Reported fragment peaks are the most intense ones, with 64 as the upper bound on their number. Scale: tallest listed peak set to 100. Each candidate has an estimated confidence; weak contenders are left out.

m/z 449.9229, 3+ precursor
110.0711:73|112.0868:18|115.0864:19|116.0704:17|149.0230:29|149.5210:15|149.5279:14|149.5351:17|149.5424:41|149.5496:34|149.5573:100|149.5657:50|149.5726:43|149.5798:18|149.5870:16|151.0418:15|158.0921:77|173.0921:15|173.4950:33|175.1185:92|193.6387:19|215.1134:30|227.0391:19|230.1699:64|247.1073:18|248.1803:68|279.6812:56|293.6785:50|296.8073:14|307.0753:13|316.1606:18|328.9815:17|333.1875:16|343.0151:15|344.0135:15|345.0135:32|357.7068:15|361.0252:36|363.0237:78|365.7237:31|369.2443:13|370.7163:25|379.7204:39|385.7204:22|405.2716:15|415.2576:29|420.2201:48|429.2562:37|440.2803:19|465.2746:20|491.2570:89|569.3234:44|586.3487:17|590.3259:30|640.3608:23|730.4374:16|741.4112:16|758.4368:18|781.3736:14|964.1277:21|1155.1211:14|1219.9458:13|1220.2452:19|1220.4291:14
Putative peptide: (tmt)-RAEATVASTGR (99%)
Mods: a TMT 6/10/11-plex tag on the N-terminus; Monoisotopic mass: 1346.7469 Da; Precursor mass error: -0.0 ppm; Share of listed intensity explained: 41%; Bonds covered: 7 of 10; Observed mass: 1346.747 Da
Annotation: {"112.0868": "imm. R-NH3", "158.0921": "y1-NH3", "175.1185": "y1", "193.6387": "b1(2+)", "215.1134": "y2-NH3", "230.1699": "cleaved tag", "293.6785": "b3(2+)", "316.1606": "y3-NH3", "333.1875": "y3", "370.7163": "b5-H2O(2+)", "379.7204": "b5(2+)", "420.2201": "y4", "429.2562": "b6(2+)", "440.2803": "b2-NH3", "491.2570": "y5", "569.3234": "b3-NH3", "586.3487": "b3", "590.3259": "y6", "640.3608": "b4-NH3", "730.4374": "a5", "741.4112": "b5-NH3", "758.4368": "b5"}

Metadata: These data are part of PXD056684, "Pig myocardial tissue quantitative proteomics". The sample under study is from Sus scrofa domesticus. The sample: strain: Large White; material: myocardial tissue. The protease used was trypsin. The spectra come from Orbitrap Fusion, and fragmentation was by HCD.